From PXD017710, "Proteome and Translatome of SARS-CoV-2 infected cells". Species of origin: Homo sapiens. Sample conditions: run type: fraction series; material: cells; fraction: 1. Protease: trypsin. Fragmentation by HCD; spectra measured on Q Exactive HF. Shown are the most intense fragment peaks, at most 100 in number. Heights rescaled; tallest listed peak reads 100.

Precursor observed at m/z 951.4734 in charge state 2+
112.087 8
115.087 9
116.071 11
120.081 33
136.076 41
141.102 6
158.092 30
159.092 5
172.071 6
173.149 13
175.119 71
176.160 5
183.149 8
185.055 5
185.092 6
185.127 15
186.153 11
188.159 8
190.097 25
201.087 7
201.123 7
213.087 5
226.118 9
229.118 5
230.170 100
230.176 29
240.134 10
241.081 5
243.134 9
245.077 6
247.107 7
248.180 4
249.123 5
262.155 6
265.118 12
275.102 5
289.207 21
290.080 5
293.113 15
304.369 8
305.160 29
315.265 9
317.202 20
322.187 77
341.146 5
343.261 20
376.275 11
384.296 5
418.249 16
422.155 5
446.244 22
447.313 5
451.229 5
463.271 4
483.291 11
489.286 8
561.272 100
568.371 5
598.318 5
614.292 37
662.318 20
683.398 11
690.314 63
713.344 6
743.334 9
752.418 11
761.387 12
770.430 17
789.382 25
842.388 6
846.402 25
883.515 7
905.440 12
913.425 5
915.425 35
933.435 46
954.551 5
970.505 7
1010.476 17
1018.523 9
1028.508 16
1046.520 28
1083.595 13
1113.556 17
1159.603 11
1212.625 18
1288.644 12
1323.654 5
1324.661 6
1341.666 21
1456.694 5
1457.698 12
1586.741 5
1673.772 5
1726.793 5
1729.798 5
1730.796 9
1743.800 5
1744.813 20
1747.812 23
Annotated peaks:
175.12,y1 +R
322.19,y2 +F
451.23,y3 +E
614.29,y4 +Y
743.33,y5 +E
1113.56,y9
1212.63,y10 +V
1341.67,y11 +E
1456.69,y12 +D
317.20,b1 +[TMT6plex]-S
446.24,b2 +E
561.27,b3 +D
690.31,b4 +E
789.38,b5 +V
846.40,b6 +G
933.44,b7 +S
1046.52,b8 +L
1159.60,b9 +I
1288.64,b10 +E
158.09,y1-NH3
305.16,y2-NH3
1323.65,y11-H2O
915.43,b7-H2O
1028.51,b8-H2O
289.21,a1
418.25,a2
662.32,a4
761.39,a5
905.44,a7
1018.52,a8
201.12,int SL
229.12,int EV
243.13,int IE
245.08,int ED
265.12,int EY-CO
275.10,int EY-H2O
293.11,int EY
422.16,int EYE
112.09,immonium R-NH3
120.08,immonium F
136.08,immonium Y
230.17,whole tag
1324.66,y11-H2O M+1
Sequence: [TMT6plex]-SEDEVGSLIEYEFR (firm)
Molecular formula: C81[13C]4H129N18[15N]O30; Theoretical neutral mass: 1900.9257 Da; Mass error: +3.4 ppm; Explained intensity: 67%; Protein match: Integrin alpha-6 (ITGA6, P23229); Species: Homo sapiens; Measured neutral mass: 1900.932 Da; Order not shown by the fragments: none